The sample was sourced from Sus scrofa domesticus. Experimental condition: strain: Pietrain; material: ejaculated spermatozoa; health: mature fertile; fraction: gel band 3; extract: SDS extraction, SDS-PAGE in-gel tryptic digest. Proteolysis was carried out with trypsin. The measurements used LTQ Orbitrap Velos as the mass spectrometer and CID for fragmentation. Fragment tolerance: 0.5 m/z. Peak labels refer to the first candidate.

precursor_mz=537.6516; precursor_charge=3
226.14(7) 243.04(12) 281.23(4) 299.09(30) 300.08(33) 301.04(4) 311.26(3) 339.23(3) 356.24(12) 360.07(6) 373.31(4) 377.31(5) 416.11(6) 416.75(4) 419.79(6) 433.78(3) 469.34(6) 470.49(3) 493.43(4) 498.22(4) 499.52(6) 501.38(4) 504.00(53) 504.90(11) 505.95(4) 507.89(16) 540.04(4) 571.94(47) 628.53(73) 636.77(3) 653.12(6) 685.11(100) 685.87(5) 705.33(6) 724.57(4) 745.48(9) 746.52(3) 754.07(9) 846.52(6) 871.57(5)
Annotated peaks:
  501.38 y5
  745.48 y7 +PM[Oxidation]
  507.89 y9^2+ +RL
  571.94 y10^2+ +Q
  628.53 y11^2+ +I
  685.11 y12^2+ +L
  243.04 b2 +NQ
  356.24 b3 +L
  469.34 b4 +I
  299.09 b5^2+ +Q
  377.31 b6^2+ +R
  433.78 b7^2+ +L
  226.14 b2-NH3
  746.52 y7 13C
Peptide: NQLIQRLPM[Oxidation]GAIIK
Probability: 99%
Not ruled out: nothing close
Monoisotopic mass: 1609.9338 Da; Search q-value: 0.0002; Order taken from the database: N1-Q2, P8-M9, G10-K14